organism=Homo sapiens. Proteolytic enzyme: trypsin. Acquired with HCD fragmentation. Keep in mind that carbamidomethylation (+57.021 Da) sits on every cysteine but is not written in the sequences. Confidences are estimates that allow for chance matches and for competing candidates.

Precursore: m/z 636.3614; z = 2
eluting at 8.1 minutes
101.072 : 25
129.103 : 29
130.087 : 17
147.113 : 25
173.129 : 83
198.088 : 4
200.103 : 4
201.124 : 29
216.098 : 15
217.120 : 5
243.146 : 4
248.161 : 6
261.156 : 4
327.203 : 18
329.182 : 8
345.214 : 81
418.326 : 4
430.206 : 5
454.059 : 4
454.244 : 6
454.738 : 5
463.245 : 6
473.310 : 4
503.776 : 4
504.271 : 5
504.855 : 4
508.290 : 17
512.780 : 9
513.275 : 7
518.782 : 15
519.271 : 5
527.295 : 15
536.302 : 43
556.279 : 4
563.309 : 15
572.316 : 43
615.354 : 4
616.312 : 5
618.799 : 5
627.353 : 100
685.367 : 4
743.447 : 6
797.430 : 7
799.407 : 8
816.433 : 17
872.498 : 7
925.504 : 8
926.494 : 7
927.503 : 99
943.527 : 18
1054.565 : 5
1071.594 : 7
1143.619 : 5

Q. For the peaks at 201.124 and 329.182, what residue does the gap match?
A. Observed 128.058, residue mass 128.059, matched to glutamine (Q).

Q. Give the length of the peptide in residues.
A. Residue count: 11.

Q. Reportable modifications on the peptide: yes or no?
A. Modifications to report: none.

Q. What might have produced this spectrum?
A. SLQAERNKPTK - near certain, 99%

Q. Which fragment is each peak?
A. [(101.072, "immonium Q"), (129.103, "y1-H2O"), (130.087, "y1-NH3"), (147.113, "y1"), (173.129, "a2"), (200.103, "internal QA"), (201.124, "b2"), (243.146, "internal NK"), (248.161, "y2"), (327.203, "y3-H2O"), (329.182, "b3"), (345.214, "y3"), (473.310, "y4"), (503.776, "b9-H2O^2"), (504.271, "b9-NH3^2"), (512.780, "b9^2"), (527.295, "y9-H2O^2"), (536.302, "y9^2"), (563.309, "b10^2"), (627.353, "prec-H2O^2"), (685.367, "b6"), (743.447, "y6"), (799.407, "b7"), (872.498, "y7"), (926.494, "y8-NH3"), (927.503, "b8"), (943.527, "y8"), (1054.565, "y9-NH3"), (1071.594, "y9")]

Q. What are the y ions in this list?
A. y1, y2, y3, y4, y6, y7, y8 and y9.

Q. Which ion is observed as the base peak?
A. m/z 627.353 is identified as prec-H2O^2, representing the whole peptide after loss of water.